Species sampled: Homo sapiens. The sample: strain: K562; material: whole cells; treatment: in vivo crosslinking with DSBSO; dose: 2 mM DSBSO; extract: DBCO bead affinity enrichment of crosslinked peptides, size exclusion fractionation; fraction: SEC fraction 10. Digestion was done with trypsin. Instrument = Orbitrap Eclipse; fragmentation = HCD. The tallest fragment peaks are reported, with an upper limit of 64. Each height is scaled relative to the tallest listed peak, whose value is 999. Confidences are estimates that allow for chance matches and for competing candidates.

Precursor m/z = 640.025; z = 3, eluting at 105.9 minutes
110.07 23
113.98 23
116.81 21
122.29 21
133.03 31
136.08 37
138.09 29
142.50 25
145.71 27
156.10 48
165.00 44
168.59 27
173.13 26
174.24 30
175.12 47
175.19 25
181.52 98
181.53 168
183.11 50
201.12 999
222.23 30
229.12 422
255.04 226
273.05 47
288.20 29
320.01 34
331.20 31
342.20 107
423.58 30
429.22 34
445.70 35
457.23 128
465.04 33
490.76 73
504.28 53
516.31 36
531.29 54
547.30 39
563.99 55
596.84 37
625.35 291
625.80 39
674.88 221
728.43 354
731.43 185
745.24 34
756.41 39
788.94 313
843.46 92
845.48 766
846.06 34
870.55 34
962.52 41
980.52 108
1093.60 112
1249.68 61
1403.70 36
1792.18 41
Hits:
- DILDLVGVLHDPETLLR, 99%
PTMs: none
Elemental formula: C86H144N22O27
Bonds covered: 12 of 16
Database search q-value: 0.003
Cleavage: one end was not made by the enzyme
Order taken from the database: D1-I2, P12-L15
Fragment matches:
110.07 23 imm. H
113.98 23 ?
116.81 21 ?
122.29 21 ?
133.03 31 ?
136.08 37 ?
138.09 29 ?
142.50 25 ?
145.71 27 ?
156.10 48 ?
165.00 44 ?
168.59 27 ?
173.13 26 ?
174.24 30 ?
175.12 47 y1+
175.19 25 ?
181.52 98 ?
181.53 168 ?
183.11 50 ?
201.12 999 a2+
222.23 30 ?
229.12 422 b2+
255.04 226 ?
273.05 47 ?
288.20 29 y2+
320.01 34 ?
331.20 31 ?
342.20 107 b3+
423.58 30 ?
429.22 34 ?
445.70 35 ?
457.23 128 b4+
465.04 33 ?
490.76 73 y8++
504.28 53 ?
516.31 36 ?
531.29 54 ?
547.30 39 y9++
563.99 55 y15+++
596.84 37 y10++
625.35 291 y11++
625.80 39 ?
674.88 221 y12++
728.43 354 y6+
731.43 185 y13++
745.24 34 ?
756.41 39 ?
788.94 313 y14++
843.46 92 y7+
845.48 766 y15++
846.06 34 ?
870.55 34 ?
962.52 41 ?
980.52 108 y8+
1093.60 112 y9+
1249.68 61 y11+
1403.70 36 ?
1792.18 41 ?